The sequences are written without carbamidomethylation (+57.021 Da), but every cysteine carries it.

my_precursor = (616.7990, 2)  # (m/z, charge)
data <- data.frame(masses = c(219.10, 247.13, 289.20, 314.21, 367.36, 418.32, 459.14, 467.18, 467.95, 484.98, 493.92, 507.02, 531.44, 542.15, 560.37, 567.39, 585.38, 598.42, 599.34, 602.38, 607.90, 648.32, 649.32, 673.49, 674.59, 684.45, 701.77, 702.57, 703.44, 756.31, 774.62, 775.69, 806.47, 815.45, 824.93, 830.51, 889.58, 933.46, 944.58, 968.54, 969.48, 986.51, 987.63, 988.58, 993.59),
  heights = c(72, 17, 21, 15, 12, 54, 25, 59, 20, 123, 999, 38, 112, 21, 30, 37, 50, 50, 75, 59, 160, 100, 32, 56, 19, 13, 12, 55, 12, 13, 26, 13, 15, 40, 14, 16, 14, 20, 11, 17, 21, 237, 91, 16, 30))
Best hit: (+26)-GYPDTAALENR
Conf.: 0.85
PTMs: an acetaldehyde adduct on the N-terminus; Calculated mass: 1231.5833 Da; Bond coverage: 7 of 10; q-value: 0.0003; Taxon: Homo sapiens
Identified fragments:
219.10 a2
289.20 y2
418.32 y3
459.14 b4
484.98 y9-H2O²⁺
493.92 y9²⁺
531.44 y4
560.37 b5
585.38 y5-NH3
602.38 y5
607.90 precursor-H2O²⁺
673.49 y6
674.59 y6 13C
702.57 b7
703.44 b7 13C
774.62 y7
775.69 y7 13C
815.45 b8
969.48 y9-NH3
986.51 y9
987.63 y9 13C

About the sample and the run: Sampled organism(s): Homo sapiens. Experimental condition: strain: MCF-7; material: cells; extract: immunoprecipitate, in-gel trypsin digest. The proteins were cleaved with trypsin. Fragment masses are of low resolution, good to about 0.5 m/z.